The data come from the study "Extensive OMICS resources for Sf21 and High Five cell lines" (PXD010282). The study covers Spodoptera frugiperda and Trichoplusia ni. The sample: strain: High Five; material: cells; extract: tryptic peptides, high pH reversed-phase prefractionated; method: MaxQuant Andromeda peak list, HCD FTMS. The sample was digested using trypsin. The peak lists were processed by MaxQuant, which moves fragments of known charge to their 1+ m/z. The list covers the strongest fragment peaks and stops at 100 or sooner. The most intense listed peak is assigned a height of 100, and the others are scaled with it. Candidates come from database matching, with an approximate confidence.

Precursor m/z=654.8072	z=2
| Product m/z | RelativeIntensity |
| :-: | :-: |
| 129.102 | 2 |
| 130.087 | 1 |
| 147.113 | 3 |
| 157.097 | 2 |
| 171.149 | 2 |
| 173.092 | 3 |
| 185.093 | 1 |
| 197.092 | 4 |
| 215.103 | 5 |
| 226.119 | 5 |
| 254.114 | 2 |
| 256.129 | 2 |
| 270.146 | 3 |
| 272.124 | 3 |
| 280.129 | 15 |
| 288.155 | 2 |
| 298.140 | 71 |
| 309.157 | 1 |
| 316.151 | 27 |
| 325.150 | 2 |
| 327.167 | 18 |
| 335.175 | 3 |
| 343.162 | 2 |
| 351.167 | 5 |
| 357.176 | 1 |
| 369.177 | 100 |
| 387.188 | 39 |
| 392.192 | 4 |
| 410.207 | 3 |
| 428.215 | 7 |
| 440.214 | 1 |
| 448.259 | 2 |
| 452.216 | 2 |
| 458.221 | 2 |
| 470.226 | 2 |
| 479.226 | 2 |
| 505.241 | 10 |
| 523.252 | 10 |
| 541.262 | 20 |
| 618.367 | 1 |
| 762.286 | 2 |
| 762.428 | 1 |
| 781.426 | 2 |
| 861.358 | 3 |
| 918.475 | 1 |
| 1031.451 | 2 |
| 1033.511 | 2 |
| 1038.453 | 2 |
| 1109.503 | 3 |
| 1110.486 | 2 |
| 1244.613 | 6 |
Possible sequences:
  M[+15.9949]QDHYAVLGMK (very likely)
Formula: C56H89N15O17S2 | Precursor mass error: -0.3 ppm | Explained intensity: 6% | Backbone bonds with an ion: 9 of 10 | Protein's organism: Trichoplusia ni | Precursor neutral mass: 1307.600 Da | Order not shown by the fragments: M1-Q2
Annotated peaks:
mz,ion
129.102,y1-H2O
130.087,y1-NH3
147.113,y1
335.175,y3
448.259,y4
618.367,y6
762.286,b6
781.426,y7
861.358,b7
918.475,y8
1031.451,b9
1033.511,y9